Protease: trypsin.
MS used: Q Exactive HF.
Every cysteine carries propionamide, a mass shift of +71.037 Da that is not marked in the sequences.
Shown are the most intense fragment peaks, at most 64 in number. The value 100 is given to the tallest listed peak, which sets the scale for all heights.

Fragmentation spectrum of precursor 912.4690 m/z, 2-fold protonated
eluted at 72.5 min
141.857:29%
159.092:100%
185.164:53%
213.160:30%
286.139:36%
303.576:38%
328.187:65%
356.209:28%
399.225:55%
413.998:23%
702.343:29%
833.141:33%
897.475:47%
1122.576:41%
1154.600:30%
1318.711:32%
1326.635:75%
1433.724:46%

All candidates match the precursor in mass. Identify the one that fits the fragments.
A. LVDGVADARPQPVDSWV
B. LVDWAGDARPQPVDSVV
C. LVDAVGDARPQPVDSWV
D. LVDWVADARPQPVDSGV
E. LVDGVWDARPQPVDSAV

C, namely LVDAVGDARPQPVDSWV.

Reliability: very strong, 99%
Annotation: Imm-W = 159.09, y12 = 1326.64, b3 = 328.19, b4 = 399.23, a2 = 185.16, b9 = 897.48, b14 = 1433.72, b11 = 1122.58, internal VDA = 286.14, b13 = 1318.71, y10 = 1154.60, b2 = 213.16, y6 = 702.34